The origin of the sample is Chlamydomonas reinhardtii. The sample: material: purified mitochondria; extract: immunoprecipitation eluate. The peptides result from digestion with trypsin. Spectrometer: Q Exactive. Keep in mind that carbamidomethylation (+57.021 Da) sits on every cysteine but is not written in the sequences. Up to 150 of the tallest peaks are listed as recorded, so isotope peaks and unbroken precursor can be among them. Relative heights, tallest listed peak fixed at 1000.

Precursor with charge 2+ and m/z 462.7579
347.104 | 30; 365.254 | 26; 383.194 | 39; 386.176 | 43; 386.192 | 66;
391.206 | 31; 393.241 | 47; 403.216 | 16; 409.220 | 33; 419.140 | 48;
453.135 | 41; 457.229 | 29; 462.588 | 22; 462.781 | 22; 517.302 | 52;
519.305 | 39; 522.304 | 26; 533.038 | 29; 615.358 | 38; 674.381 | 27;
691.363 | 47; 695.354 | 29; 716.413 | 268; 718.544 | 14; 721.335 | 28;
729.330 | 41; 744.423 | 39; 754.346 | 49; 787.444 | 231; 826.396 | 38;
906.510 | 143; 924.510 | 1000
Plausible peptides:
1. HATVLPMR: 0.99
Elemental formula: C40H69N13O10S; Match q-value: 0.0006
Peak assignments:
y3	403.216
y5	615.358
y6	716.413
y7	787.444
b4	409.220
b5	522.304
y3-NH3	386.192
b4-H2O	391.206
prec	924.510